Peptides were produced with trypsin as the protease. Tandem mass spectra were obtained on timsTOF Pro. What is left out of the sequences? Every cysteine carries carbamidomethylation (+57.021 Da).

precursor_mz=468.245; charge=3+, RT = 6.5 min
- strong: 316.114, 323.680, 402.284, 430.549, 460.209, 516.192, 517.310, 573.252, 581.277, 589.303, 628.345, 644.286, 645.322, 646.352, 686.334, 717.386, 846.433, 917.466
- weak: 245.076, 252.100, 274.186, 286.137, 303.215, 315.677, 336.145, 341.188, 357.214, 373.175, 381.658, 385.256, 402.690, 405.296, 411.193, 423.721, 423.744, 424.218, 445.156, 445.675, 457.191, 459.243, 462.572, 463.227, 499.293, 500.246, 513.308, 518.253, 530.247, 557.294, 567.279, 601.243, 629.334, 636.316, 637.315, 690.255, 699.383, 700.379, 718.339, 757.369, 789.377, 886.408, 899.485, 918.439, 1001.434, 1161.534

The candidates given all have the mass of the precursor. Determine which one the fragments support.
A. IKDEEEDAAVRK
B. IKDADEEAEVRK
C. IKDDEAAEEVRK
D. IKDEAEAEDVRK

IKDEAEAEDVRK, labeled D. Counting the matched b and y ions gives 9 for A, 7 for B, 7 for C and 19 for D.

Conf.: 99%
Marked peaks: 645.32 y11^2+, 717.39 y6, 646.35 y5, 917.47 y8, 517.31 y4, 402.28 y3, 846.43 y7, 581.28 y10^2+, 628.35 y5-18, 686.33 b6, 430.55 y11^3+, 316.11 int(DEA), 323.68 y5^2+, 357.21 b3, 459.24 y8^2+, 629.33 y5-17, 303.22 y2, 245.08 int(DE), 699.38 y6-18, 1161.53 y10, 557.29 b5, 1001.43 b9, 373.18 int(KDE), 445.16 int(DEAE), 500.25 int(EDVR), 423.72 y7^2+, 757.37 b7, 886.41 b8, 636.32 y11-18^2+, 499.29 y4-18, 385.26 y3-17, 462.57 precursor-17^3+